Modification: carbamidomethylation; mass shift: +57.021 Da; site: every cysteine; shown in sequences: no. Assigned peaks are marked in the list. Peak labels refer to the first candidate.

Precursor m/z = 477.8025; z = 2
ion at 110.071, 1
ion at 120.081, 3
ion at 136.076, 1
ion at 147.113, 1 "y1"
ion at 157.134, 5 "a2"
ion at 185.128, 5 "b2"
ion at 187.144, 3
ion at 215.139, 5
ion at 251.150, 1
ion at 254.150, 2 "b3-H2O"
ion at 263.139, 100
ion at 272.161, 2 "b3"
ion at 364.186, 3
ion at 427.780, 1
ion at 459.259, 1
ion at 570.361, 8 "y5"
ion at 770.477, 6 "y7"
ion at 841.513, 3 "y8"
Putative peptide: LASLPPTKK
Match probability: 80%
Close rivals: LASLPGGVLK (5%)
Precursor neutral mass: 953.590 Da

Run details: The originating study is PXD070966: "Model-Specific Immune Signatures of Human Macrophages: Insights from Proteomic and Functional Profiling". Origin (species): Homo sapiens. The study compares the proteomes of primary human blood monocyte-derived macrophages with the macrophage-like cell line models THP-1 and BLaER1. Cells were left untreated or stimulated with IFN-gamma or IL-4 for 6, 24 or 48 hours and analysed by label-free proteomics alongside metabolic assays. These runs are primary macrophages from one donor, IFN-gamma-stimulated or untreated at 48 hours. The digesting enzyme was trypsin. Spectra from Orbitrap Exploris 480, fragmentation method HCD.